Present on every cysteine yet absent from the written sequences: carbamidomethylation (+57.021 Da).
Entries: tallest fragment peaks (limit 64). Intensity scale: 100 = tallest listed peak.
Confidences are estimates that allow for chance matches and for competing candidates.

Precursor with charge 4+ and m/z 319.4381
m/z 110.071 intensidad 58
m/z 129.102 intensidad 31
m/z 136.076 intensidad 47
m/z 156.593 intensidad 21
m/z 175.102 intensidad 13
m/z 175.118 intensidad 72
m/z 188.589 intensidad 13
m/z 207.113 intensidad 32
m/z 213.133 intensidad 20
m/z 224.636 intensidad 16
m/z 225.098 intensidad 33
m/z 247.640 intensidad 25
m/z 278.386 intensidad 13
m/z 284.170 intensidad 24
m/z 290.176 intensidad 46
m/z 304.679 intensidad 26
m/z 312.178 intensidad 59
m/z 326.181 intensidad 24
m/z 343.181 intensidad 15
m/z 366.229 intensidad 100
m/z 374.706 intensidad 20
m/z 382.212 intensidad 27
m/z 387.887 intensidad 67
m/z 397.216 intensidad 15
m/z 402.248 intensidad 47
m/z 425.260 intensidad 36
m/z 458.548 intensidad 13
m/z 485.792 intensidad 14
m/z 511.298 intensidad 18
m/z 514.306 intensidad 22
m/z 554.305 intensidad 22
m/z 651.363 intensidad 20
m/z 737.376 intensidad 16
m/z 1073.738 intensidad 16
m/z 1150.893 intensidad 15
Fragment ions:
  175.118 y1
  312.178 y2
  156.593 y2^2+
  425.260 y3
  213.133 y3^2+
  554.305 y4
  651.363 y5
  326.181 y5^2+
  374.706 y6^2+
  387.887 y9^3+
  284.170 b7^3+
  511.298 internal-KREP
  110.071 imm(H)
Rank 1: IKREPPEIHR
Match probability: 99%
PTMs: none
Formula: C56H95N19O15
Mass error: -1.7 ppm
Matched intensity: 44%
Residues whose order the peaks leave open: K2-E4

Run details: Species listed for the study: Homo sapiens and Mus musculus. Recorded for this sample: strain: C57BL/6; material: cerebellum; genotype: wild type; extract: whole tissue lysate (8 M urea); method: Orbitrap Exploris 480. Peptides were generated by digestion with trypsin. Fragmentation technique: HCD.